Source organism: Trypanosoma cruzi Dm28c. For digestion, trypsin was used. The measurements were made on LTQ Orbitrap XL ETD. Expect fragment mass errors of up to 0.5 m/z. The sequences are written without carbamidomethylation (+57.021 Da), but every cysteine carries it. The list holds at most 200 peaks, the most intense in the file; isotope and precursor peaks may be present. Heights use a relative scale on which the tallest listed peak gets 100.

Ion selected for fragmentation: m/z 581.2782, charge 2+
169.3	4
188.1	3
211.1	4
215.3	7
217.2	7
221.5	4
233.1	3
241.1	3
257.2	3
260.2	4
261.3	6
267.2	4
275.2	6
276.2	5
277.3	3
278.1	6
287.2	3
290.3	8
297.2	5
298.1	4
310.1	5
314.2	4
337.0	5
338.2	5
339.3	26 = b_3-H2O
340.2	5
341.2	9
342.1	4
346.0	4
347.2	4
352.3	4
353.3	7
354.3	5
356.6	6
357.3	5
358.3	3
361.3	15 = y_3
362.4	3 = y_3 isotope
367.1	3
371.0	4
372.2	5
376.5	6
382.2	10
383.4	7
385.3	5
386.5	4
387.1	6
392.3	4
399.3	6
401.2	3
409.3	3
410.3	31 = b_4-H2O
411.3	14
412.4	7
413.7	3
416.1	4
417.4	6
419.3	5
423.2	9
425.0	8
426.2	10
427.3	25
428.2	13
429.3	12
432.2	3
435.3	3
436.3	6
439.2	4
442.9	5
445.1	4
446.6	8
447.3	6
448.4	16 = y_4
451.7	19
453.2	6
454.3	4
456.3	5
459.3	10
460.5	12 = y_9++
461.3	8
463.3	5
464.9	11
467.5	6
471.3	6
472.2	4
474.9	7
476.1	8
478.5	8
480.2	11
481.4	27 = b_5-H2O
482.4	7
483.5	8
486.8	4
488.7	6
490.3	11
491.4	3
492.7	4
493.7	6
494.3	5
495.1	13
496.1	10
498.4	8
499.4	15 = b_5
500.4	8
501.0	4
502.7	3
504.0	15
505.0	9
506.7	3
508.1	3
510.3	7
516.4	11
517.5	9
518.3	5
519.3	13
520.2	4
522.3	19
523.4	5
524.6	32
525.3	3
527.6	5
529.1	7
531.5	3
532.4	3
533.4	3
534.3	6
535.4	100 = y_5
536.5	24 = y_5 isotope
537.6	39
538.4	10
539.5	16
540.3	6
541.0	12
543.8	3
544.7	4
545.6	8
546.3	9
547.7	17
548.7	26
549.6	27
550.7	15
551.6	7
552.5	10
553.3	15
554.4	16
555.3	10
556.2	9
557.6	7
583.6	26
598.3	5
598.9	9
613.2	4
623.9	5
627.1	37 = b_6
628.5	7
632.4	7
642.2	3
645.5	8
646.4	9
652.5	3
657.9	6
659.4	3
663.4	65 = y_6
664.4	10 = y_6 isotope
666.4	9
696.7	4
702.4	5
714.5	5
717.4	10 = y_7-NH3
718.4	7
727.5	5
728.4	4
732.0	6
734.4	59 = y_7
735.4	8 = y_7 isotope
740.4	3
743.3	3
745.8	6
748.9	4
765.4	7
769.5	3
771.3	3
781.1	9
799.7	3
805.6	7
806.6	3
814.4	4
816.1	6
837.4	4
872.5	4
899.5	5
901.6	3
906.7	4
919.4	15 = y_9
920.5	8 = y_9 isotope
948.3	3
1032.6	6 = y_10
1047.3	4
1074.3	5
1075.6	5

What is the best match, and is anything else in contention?
EINAAQSSGER, 0.99

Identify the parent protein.
Ubiquitin-like 1-activating enzyme E1A (TCDM_00193, V5BCZ7), residues 209 to 219.